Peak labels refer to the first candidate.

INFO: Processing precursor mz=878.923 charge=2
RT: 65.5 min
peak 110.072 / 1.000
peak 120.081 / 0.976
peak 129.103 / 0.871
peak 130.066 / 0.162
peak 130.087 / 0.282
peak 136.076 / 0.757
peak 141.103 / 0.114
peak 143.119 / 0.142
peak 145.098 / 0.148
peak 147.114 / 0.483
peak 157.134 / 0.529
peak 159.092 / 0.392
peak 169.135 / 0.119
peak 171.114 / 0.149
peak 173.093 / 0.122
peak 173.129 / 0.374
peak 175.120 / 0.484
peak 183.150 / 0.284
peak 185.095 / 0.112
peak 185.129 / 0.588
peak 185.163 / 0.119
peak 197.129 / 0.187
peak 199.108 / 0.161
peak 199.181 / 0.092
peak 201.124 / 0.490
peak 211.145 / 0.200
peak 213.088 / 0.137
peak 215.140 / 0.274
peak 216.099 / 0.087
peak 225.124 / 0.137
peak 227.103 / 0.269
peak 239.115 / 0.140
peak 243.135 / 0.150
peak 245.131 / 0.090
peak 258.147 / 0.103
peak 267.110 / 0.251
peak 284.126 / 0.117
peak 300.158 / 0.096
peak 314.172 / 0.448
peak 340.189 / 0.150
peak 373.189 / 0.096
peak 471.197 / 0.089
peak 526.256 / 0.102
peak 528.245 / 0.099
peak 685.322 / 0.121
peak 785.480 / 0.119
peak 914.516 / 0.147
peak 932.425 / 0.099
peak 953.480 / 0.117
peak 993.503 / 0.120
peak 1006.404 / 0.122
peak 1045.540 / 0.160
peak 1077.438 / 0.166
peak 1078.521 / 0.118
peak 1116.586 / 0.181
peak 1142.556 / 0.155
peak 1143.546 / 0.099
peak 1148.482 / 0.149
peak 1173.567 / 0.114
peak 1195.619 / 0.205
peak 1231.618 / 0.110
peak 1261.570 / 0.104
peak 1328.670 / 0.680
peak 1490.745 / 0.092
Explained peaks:
mz,ion
110.07,imm. H
120.08,imm. F
129.10,y1-18
130.09,y1-17
136.08,imm. Y
147.11,y1
239.12,a2
258.15,y2-18
267.11,b2
471.20,b4
526.26,y4
932.43,y8
1173.57,y11
1490.75,y14
Putative peptide: HEGFLGALGAFMSYEK (90%)
Modified residues: none
Calculated monoisotopic mass: 1755.8290 Da
Share of listed intensity explained: 35%
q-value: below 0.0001

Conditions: The proteins underwent trypsin digestion. Fragmentation mode: HCD.